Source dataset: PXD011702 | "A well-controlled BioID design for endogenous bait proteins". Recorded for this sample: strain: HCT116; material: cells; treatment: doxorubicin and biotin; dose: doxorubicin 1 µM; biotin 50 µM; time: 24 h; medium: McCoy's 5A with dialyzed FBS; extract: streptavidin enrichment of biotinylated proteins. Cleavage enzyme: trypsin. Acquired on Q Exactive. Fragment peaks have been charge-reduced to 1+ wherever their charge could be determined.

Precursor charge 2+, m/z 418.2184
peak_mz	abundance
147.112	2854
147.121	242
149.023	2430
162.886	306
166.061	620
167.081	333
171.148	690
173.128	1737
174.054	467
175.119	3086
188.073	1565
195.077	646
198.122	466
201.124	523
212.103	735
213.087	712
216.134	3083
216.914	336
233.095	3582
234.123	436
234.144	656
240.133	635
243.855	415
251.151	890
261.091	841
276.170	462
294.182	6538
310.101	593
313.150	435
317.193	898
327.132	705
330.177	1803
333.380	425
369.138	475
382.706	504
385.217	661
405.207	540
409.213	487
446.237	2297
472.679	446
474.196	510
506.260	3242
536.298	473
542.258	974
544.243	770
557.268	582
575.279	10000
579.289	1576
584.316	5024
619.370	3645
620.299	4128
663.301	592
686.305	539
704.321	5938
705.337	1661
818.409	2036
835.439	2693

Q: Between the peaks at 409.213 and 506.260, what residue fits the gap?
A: The distance between the peaks is 97.047, which fits the residue mass of proline (P), 97.053.

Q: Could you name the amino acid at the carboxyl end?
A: The residue is lysine (K).

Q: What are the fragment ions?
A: 147.112: y1 +K | 294.182: y2 +F | 409.213: y3 +D | 506.260: y4 +P | 620.299: y5 +N | 216.134: b2 +SK | 330.177: b3 +N | 542.258: b5 +PD | 276.170: y2-H2O | 198.122: b2-H2O | 313.150: b3-NH3 | 327.132: internal NPD | 474.196: internal NPDF

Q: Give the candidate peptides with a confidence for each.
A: SKNPDFK
Probability: 0.99
Next best: none found